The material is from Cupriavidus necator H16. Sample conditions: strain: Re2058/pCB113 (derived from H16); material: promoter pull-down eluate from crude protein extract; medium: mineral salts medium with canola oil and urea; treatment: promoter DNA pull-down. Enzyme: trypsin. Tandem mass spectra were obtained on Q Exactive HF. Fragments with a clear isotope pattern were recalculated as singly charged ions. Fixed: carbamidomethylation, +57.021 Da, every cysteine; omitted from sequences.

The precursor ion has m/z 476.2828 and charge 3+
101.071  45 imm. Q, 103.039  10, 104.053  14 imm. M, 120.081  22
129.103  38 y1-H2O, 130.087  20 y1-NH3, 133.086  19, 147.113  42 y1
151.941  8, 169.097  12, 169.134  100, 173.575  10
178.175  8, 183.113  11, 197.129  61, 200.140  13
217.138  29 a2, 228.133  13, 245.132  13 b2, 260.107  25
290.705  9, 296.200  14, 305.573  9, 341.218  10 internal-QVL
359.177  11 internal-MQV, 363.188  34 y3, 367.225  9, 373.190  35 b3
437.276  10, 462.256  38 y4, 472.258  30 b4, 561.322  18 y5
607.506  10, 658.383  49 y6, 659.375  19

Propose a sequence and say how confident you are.
LMQVLLAPVVSEK, 0.99

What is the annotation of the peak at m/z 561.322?
The identity of the m/z 561.322 peak is y5: the last 5 residues (VVSEK), charge 1+.

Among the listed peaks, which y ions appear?
y1, y3, y4, y5 and y6.

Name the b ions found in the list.
b2, b3 and b4.

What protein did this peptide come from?
Large ribosomal subunit protein uL23 (rplW, Q0K621), residues 11 to 23.